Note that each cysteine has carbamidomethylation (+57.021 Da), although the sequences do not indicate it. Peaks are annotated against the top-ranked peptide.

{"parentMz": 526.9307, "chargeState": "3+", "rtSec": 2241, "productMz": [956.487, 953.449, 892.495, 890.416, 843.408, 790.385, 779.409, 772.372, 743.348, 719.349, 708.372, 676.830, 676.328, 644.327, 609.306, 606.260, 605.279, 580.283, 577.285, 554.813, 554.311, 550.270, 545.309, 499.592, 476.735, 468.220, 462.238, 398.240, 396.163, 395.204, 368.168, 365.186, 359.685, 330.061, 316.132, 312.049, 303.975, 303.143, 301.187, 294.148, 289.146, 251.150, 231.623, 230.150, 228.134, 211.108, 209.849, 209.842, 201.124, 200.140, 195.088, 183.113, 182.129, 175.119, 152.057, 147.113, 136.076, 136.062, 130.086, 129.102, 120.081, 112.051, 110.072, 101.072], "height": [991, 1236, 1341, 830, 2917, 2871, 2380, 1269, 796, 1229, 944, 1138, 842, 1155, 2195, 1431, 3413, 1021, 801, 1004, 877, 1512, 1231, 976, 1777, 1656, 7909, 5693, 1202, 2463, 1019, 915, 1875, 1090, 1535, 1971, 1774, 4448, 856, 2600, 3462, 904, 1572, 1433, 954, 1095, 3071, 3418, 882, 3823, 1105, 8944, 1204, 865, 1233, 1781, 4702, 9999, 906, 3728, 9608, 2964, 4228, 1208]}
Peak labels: y1 at 147.113, y2 at 294.148, y3 at 365.186, y4 at 462.238, y4 2+ at 231.623, y5 at 609.306, y6 at 772.372, y7 at 843.408, y8 at 956.487, y12 2+ at 676.328, b2 at 228.134, y1-H2O at 129.102, y1-NH3 at 130.086, y2-CH4SO at 230.150, y3-CH4SO at 301.187, y4-CH4SO at 398.240, y5-CH4SO at 545.309, y6-CH4SO at 708.372, y7-CH4SO at 779.409, y8-CH4SO at 892.495, y12-CH4SO 2+ at 644.327, b2-NH3 at 211.108, b5-H2O at 468.220, b6-H2O at 605.279, b6-NH3 at 606.260, b6-H2O 2+ at 303.143, b7-NH3 at 719.349, b7-H2O 2+ at 359.685, b8-NH3 at 790.385, b8-H2O 2+ at 395.204, b9-NH3 at 953.449, b9-H2O 2+ at 476.735, b10-H2O 2+ at 550.270, a1 at 101.072, a2 at 200.140, GH internal at 195.088, HI internal at 251.150, PAM[+15.9949] internal at 316.132, SNGH internal at 396.163, H immonium at 110.072, F immonium at 120.081, Y immonium at 136.076, y12 2+ isotope at 676.830
Proposed peptide: QVSNGHIAYFPAM[+15.9949]K
P(correct): 99%
Runners-up: -
Elemental formula: C71H107N19O20S
Precursor error: +2.7 ppm
Intensity explained: 67%
Bonds covered: 9 of 13
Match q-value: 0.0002
Protein match: Nck-associated protein 1 (Nckap1, P28660)
Organism: Mus musculus
Order taken from the database: Q1-V2, S3-H6

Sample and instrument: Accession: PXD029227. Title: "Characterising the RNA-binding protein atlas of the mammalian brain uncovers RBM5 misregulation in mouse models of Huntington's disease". Derived from Mus musculus. Sample conditions: material: brain hemisphere dissociated cells; genotype: wild type (R6/2 littermate); treatment: not cross-linked; extract: oligo(dT) pull-down of RNA-bound peptides; method: Q Exactive HF, C18 nanoLC, DDA. Proteins were subjected to digestion with trypsin. Fragmentation | HCD.